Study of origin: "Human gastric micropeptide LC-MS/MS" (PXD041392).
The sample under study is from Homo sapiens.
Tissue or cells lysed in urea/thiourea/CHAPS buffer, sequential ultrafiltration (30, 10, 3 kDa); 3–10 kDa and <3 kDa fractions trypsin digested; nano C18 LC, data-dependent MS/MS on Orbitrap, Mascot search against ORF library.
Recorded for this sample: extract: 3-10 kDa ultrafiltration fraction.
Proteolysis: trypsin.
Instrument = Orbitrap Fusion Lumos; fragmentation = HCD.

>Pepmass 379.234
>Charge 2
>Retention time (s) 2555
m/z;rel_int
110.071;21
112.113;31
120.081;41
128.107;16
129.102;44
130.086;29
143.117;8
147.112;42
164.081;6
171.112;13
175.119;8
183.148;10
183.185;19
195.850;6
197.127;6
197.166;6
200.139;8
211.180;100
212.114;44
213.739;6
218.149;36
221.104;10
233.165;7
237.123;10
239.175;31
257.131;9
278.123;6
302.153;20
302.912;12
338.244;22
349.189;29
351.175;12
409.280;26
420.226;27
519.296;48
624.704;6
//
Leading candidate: (+26.02)-IVVAMAK (prob. 0.90)
Modifications: an acetaldehyde adduct on the N-terminus; Theoretical neutral mass: 756.4568 Da; Matched intensity: 66%; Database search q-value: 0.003; Taxon: Homo sapiens; Residues the ladder does not order: I1-V2
Assignments: {"112.113": "a1", "129.102": "y1-18", "130.086": "y1-17", "143.117": "VA-28 internal", "147.112": "y1", "171.112": "VA internal", "200.139": "y2-18", "211.180": "a2", "218.149": "y2", "239.175": "b2", "302.153": "VAM internal", "338.244": "b3", "349.189": "y3", "409.280": "b4", "420.226": "y4", "519.296": "y5"}